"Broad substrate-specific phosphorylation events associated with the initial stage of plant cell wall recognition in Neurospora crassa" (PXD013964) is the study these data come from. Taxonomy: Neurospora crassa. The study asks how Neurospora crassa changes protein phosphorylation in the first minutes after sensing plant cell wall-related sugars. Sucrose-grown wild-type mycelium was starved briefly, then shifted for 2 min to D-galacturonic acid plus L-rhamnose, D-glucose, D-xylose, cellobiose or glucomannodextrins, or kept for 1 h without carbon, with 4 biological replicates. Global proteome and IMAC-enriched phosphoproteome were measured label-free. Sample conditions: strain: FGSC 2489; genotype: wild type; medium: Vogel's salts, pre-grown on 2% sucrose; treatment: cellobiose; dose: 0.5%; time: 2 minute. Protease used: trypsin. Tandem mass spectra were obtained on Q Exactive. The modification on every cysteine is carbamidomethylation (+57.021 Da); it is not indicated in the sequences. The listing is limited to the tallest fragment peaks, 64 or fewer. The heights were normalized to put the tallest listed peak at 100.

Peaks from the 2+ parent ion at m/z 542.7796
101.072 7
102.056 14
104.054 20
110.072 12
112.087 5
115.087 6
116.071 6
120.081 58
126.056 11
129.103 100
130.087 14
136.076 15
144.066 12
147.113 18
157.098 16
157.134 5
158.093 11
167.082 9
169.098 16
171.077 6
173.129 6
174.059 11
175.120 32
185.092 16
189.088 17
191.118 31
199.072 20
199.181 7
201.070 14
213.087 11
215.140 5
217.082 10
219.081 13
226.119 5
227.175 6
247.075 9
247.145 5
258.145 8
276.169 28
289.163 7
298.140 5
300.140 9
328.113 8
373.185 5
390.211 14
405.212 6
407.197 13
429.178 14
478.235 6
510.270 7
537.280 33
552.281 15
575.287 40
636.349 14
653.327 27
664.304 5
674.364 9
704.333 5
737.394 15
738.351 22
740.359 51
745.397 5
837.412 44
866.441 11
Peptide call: AFKYPAMEK
Chance of being right: 99%
Precursor mass error: +2.2 ppm
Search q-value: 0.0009
From protein: Translation initiation factor RLI1 (NCU03061, Q7SD02)
Measured neutral mass: 1083.545 Da
Stretches of unproven order: A1-F2, M7-E8
Annotation:
102.056  imm. E
104.054  imm. M
120.081  imm. F
129.103  y1-H2O
130.087  y1-NH3
136.076  imm. Y
147.113  y1
191.118  a2
258.145  y2-H2O
300.140  internal-PAM
407.197  y3
429.178  internal-PAME
478.235  y4
510.270  b4
575.287  y5
738.351  y6
866.441  y7